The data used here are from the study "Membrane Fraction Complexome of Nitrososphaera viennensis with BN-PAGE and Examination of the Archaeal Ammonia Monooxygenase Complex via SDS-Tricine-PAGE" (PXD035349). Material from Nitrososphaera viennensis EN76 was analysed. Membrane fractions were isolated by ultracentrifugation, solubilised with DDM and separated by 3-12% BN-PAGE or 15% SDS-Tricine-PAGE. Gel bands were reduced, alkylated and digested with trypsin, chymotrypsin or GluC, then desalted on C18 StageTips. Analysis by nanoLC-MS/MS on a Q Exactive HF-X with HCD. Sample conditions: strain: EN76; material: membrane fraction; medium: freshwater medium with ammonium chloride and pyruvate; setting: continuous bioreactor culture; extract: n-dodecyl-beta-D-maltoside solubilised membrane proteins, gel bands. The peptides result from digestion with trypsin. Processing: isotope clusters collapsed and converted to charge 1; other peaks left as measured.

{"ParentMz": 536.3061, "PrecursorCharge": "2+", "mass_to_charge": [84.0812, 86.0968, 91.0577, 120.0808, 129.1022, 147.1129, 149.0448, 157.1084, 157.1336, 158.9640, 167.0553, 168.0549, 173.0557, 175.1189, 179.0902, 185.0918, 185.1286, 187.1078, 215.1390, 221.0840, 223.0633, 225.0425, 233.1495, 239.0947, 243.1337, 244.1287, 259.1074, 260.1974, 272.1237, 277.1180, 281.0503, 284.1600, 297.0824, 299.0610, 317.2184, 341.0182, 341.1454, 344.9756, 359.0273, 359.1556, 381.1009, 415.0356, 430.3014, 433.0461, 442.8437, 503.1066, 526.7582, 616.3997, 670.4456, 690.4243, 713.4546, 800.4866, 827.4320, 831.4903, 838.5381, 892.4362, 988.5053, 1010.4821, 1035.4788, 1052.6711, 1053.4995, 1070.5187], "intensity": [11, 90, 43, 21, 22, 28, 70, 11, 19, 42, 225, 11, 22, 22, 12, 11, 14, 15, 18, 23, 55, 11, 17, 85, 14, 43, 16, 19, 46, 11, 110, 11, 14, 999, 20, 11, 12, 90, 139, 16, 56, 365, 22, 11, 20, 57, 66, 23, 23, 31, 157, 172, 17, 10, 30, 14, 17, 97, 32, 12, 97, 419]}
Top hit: DGVSPSVIGLK
Reliability: 99%
Modified residues: none
Monoisotopic mass: 1070.5972 Da
Matched intensity: 17%
Bond coverage: 8 of 10
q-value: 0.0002
Taxon: Nitrososphaera viennensis
Neutral mass: 1070.598 Da
Order not shown by the fragments: D1-G2, S6-V7
Ion assignments: 84.0812 -> imm. K-NH3, 86.0968 -> imm. L/I, 129.1022 -> y1-H2O, 147.1129 -> y1, 173.0557 -> b2, 244.1287 -> a3, 260.1974 -> y2, 272.1237 -> b3, 317.2184 -> y3, 341.1454 -> b4-H2O, 359.1556 -> b4, 430.3014 -> y4, 616.3997 -> y6, 713.4546 -> y7, 800.4866 -> y8